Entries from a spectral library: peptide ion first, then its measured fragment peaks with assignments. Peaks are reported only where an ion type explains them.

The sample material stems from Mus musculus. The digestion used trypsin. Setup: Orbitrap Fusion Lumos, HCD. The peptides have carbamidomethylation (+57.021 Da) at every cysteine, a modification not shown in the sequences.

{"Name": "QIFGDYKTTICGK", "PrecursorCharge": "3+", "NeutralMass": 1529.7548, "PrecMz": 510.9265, "mz": [129.102, 130.086, 136.076, 147.113, 204.135, 214.155, 224.139, 292.166, 320.124, 364.166, 485.754, 504.923, 543.261, 571.780, 578.292, 645.317, 679.345, 807.445, 970.504], "intensity": [100, 25, 26, 40, 14, 22, 13, 15, 10, 39, 20, 18, 38, 31, 15, 26, 52, 17, 13], "ann": ["y1-H2O+", "y1-NH3+", "Y immonium", "y1+", "y2+", "a2+", "b2-H2O+", "internal YK", "internal FGD", "y3+", "y8++", "precursor-H2O+++", "y9++", "y10++", "y5+", "y11++", "y6+", "y7+", "y8+"]}
Reliability: very high, 99%